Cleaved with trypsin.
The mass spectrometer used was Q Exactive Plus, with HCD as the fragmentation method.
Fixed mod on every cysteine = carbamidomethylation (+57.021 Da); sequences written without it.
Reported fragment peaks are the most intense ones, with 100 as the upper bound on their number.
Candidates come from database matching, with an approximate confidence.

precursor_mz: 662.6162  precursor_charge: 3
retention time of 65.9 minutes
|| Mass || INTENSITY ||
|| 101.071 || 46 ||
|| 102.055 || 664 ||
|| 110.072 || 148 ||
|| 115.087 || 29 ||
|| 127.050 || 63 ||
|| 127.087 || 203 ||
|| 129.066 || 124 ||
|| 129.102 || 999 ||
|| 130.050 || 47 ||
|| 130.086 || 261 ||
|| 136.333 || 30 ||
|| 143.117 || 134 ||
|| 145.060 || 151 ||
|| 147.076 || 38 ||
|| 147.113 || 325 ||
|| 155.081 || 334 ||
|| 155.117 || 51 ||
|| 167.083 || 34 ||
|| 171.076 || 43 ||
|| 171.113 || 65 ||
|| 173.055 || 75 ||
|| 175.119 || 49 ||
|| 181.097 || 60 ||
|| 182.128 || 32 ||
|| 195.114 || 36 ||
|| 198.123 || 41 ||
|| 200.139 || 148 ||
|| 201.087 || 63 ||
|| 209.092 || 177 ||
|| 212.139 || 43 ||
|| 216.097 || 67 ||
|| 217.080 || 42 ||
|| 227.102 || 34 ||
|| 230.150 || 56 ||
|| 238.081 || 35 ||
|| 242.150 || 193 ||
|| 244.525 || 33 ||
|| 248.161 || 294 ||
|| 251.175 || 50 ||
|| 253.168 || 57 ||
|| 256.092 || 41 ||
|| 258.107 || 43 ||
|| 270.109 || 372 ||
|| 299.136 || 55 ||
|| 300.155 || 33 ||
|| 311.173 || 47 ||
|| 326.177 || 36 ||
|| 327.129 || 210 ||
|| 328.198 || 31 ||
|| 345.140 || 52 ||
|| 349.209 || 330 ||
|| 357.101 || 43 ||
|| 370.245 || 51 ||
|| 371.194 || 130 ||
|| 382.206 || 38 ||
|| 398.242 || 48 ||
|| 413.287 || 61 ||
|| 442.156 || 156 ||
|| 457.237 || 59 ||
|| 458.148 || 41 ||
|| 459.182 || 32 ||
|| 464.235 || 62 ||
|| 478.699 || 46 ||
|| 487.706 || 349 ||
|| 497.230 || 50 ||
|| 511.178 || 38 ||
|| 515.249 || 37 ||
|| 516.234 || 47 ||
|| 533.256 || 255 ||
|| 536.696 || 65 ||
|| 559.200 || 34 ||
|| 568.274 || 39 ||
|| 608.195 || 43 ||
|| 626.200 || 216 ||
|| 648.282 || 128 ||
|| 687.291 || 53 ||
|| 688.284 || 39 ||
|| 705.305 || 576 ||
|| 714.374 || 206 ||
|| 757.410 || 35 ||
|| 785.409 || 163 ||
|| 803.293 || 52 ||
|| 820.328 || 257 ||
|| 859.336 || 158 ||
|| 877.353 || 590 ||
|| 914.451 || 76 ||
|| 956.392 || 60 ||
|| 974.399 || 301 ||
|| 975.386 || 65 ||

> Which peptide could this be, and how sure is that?
AKAGLESGAEPGDGDS(+79.97)DTTK (high)

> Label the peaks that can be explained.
{"y1": 147.113, "y2": 248.161, "y3": 349.209, "y4": 464.235, "y10^2+": 536.696, "b2": 200.139, "b4": 328.198, "b8": 714.374, "b9": 785.409, "b10": 914.451, "y1-18": 129.102, "y1-17": 130.086, "y2-18": 230.150, "y5-98": 533.256, "y6-98": 648.282, "y7-98": 705.305, "y8-98": 820.328, "y9-98": 877.353, "y10-98": 974.399, "y10-98^2+": 487.706, "b2-18": 182.128, "b3-18": 253.168, "b3-18^2+": 127.087, "b4-17": 311.173, "b5-18^2+": 212.139, "int. AG-28": 101.071, "int. SG-18": 127.050, "int. AG": 129.066, "int. GL-28": 143.117, "int. SG": 145.060, "int. PG": 155.081, "int. GL": 171.113, "int. GD": 173.055, "int. AE": 201.087, "int. EP-18": 209.092, "int. SGA": 216.097, "int. ES": 217.080, "int. EP": 227.102, "int. AGL": 242.150, "int. GAE": 258.107, "int. PGD": 270.109, "int. GLE": 300.155, "int. PGDG": 327.129, "int. ESGA": 345.140, "int. KAGL": 370.245, "int. AGLE": 371.194, "int. PGDGD": 442.156, "immonium E": 102.055}

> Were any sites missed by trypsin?
missed=1; after K2.